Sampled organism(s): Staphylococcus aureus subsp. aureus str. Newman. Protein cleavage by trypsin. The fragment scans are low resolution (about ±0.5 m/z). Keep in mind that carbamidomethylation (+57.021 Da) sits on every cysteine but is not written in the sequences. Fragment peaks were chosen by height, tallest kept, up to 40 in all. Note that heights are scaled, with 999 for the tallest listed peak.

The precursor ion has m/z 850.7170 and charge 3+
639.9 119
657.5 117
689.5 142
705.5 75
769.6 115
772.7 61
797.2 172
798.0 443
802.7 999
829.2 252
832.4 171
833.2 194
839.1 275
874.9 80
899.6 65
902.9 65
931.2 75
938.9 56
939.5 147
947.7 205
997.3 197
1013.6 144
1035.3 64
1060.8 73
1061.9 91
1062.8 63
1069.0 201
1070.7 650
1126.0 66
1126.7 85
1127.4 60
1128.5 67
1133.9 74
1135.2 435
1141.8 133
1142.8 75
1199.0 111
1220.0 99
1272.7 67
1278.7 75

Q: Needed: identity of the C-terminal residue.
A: That is lysine (K).

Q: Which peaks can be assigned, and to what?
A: [(802.7, "b7"), (1070.7, "y17(2+)"), (1135.2, "y18(2+)"), (947.7, "b16(2+)"), (997.3, "y16(2+)"), (939.5, "y15(2+)"), (1013.6, "y8"), (689.5, "y11(2+)"), (1141.8, "y9"), (639.9, "y10(2+)"), (657.5, "y5"), (769.6, "b13(2+)"), (1199.0, "b20(2+)"), (1061.9, "y17-H2O(2+)"), (1142.8, "y9 iso1"), (1278.7, "y10"), (705.5, "b12(2+)"), (1060.8, "b18(2+)"), (1272.7, "b11")]

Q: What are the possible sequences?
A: GSHEFDENQEVHQNNQPEYLK(+8.01), probability 0.99

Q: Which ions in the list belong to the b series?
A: b7, b11, b12, b13, b16, b18 and b20.

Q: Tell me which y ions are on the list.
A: y5, y8, y9, y10, y11, y15, y16, y17 and y18.

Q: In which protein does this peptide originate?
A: Aldo/keto reductase family protein (NWMN_0572, A0A0H3KB88), residues 86 to 106.